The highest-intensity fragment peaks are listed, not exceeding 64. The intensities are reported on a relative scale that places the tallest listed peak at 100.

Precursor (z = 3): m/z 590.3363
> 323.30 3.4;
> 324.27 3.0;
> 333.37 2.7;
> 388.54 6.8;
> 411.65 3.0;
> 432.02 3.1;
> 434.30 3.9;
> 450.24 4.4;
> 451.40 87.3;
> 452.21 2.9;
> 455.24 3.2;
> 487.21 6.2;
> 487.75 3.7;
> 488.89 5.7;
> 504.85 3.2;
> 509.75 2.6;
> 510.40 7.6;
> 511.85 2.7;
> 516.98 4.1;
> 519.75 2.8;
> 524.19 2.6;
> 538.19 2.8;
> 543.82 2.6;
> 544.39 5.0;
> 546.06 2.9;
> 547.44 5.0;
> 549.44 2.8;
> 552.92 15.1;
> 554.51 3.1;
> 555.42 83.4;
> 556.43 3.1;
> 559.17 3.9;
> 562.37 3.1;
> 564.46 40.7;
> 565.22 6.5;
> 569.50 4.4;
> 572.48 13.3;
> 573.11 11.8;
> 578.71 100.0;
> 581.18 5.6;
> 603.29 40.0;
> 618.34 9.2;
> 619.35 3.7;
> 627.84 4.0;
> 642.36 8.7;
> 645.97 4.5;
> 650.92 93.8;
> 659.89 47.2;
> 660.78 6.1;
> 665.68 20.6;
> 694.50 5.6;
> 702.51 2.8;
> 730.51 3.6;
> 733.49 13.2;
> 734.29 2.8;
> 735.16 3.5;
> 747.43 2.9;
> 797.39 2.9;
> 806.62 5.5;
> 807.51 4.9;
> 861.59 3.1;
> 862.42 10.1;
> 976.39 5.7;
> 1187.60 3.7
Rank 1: (tmtpro)-ELADENQTLK(tmtpro)
Assignment confidence: very high, 99%
Other contenders: nothing close
Mods: a TMTpro tag on the N-terminus and a TMTpro tag on K10 | Formula: C64[13C]14H131N15[15N]4O26 | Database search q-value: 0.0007 | Stretches of unproven order: E1-A3, N6-Q7
Marked peaks:
> 323.30 3.4 = ?;
> 324.27 3.0 = ?;
> 333.37 2.7 = ?;
> 388.54 6.8 = ?;
> 411.65 3.0 = ?;
> 432.02 3.1 = ?;
> 434.30 3.9 = ?;
> 450.24 4.4 = ?;
> 451.40 87.3 = y1;
> 452.21 2.9 = y1 M+1;
> 455.24 3.2 = ?;
> 487.21 6.2 = ?;
> 487.75 3.7 = ?;
> 488.89 5.7 = ?;
> 504.85 3.2 = ?;
> 509.75 2.6 = ?;
> 510.40 7.6 = ?;
> 511.85 2.7 = ?;
> 516.98 4.1 = ?;
> 519.75 2.8 = ?;
> 524.19 2.6 = ?;
> 538.19 2.8 = ?;
> 543.82 2.6 = ?;
> 544.39 5.0 = ?;
> 546.06 2.9 = ?;
> 547.44 5.0 = ?;
> 549.44 2.8 = ?;
> 552.92 15.1 = b7²⁺;
> 554.51 3.1 = ?;
> 555.42 83.4 = ?;
> 556.43 3.1 = ?;
> 559.17 3.9 = ?;
> 562.37 3.1 = ?;
> 564.46 40.7 = y2;
> 565.22 6.5 = ?;
> 569.50 4.4 = ?;
> 572.48 13.3 = ?;
> 573.11 11.8 = ?;
> 578.71 100.0 = ?;
> 581.18 5.6 = ?;
> 603.29 40.0 = b8²⁺;
> 618.34 9.2 = b3;
> 619.35 3.7 = b3 M+1;
> 627.84 4.0 = ?;
> 642.36 8.7 = ?;
> 645.97 4.5 = ?;
> 650.92 93.8 = b9-H2O²⁺;
> 659.89 47.2 = b9²⁺;
> 660.78 6.1 = ?;
> 665.68 20.6 = y3;
> 694.50 5.6 = ?;
> 702.51 2.8 = ?;
> 730.51 3.6 = ?;
> 733.49 13.2 = b4;
> 734.29 2.8 = b4 M+1;
> 735.16 3.5 = ?;
> 747.43 2.9 = ?;
> 797.39 2.9 = ?;
> 806.62 5.5 = ?;
> 807.51 4.9 = ?;
> 861.59 3.1 = ?;
> 862.42 10.1 = b5;
> 976.39 5.7 = ?;
> 1187.60 3.7 = ?

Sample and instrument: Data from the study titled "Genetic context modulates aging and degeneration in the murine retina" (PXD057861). The analysed material came from Mus musculus. Conditions of this sample: material: retina; mixed conditions: nine mouse strains at 4, 12 and 18 months, both sexes, plus pooled carrier channel. Protein digestion was performed with trypsin. Fragmentation by CID; spectra measured on Orbitrap Eclipse. Fragments were measured at unit resolution, so match them within 0.5 m/z.